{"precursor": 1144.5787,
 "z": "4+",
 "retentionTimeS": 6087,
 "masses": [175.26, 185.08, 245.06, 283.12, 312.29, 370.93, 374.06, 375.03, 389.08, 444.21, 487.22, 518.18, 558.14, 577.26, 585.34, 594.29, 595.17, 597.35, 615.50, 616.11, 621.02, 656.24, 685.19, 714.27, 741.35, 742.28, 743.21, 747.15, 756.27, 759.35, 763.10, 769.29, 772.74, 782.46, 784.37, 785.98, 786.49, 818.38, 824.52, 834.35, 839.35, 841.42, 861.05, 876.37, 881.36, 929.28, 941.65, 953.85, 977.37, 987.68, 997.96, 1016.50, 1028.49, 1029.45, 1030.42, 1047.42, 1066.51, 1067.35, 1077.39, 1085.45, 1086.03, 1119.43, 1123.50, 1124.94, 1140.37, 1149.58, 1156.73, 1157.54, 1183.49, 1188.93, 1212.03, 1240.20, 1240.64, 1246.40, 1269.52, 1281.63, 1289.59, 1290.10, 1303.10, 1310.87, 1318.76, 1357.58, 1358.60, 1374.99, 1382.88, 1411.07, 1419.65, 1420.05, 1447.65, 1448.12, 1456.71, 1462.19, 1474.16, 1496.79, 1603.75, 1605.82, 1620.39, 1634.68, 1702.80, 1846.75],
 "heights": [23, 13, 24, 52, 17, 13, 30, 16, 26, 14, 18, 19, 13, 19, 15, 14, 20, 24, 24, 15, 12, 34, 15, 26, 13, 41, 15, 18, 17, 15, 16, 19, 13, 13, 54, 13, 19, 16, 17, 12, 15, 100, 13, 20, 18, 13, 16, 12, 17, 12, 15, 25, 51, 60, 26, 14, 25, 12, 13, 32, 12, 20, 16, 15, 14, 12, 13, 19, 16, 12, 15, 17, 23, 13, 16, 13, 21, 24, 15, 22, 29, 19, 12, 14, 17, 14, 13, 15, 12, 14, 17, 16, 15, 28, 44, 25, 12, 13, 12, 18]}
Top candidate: LH[Carbamidomethyl]TDAFVPGQPFELQFLVLENEYQVFVNSKPIC[Carbamidomethyl]QFAHR
Estimated probability: 50%
Could also be: [Carbamidomethyl]-LHTDAFVPGQPFELQFLVLENEYQVFVNSKPIC[Carbamidomethyl]QFAHR, probability 15%; LHTD[Carbamidomethyl]AFVPGQPFELQFLVLENEYQVFVNSKPIC[Carbamidomethyl]QFAHR, probability 10%; something unlisted, probability 25%
The doubt is over which residue is modified.
Assigned peaks under the best match: y1 at 175.26, y2 at 312.29, y6 at 818.38, y8 at 1028.49, y9 at 1156.73, y11 at 1357.58, y12 at 1456.71, y13 at 1603.75, y14 at 1702.80, y20(2+) at 1240.20, y21(2+) at 1290.10, y23(2+) at 1420.05, b5 at 595.17, b6 at 742.28, b7 at 841.42, b10 at 1123.50, b13 at 1496.79, b5-H2O at 577.26, y27(3+) or y18(2+) at 1119.43, y19(2+) or b30(3+) at 1183.49, p-H2O(4+) at 1140.37, b6 isotope at 743.21, y11 isotope at 1358.60

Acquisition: Cleaved with trypsin. The method of fragmentation was HCD. Fragment tolerance: 0.5 m/z.